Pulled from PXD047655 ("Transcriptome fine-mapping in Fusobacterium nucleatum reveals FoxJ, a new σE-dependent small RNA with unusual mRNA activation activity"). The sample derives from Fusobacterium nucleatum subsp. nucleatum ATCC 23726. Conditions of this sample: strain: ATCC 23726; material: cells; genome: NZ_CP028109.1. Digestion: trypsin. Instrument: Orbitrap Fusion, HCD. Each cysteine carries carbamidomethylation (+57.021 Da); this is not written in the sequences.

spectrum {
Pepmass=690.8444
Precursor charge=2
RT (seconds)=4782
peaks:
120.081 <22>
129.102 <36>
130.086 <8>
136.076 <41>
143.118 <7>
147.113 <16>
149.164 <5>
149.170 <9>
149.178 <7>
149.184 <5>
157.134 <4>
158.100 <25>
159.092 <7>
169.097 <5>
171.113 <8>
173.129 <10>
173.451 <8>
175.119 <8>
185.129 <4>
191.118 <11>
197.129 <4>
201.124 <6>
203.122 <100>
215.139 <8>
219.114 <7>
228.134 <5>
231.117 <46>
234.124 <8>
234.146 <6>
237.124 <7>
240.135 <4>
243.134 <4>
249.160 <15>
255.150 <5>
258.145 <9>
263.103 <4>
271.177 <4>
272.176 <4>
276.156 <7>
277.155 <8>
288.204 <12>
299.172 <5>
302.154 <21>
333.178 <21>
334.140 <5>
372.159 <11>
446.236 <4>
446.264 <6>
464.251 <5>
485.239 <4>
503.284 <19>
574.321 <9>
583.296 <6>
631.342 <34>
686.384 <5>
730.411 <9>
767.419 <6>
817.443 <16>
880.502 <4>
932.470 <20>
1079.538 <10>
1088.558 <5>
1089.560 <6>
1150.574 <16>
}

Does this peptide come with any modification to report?
No, none to report.

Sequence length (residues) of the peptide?
The peptide has 14 residues.

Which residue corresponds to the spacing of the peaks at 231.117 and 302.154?
Observed difference: 71.037. Matching residue: alanine (A). Residue mass: 71.037.

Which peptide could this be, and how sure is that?
- MVAFDSVGAGIGEK | 0.99

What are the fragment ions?
F immonium 120.081, y1-H2O 129.102, y1-NH3 130.086, int(VA-CO) 143.118, y1 147.113, int(VA) 171.113, int(AF-CO) 191.118, a2 203.122, int(AF) 219.114, int(VGA) 228.134, b2 231.117, y2-H2O 258.145, int(FD) 263.103, y2 276.156, int(GAGI) 299.172, b3 302.154, y3 333.178, int(AFD) 334.140, y4 446.264, y5 503.284, y6 574.321, y7 631.342, y8 730.411, y9 817.443, y10 932.470, y11 1079.538, y12 1150.574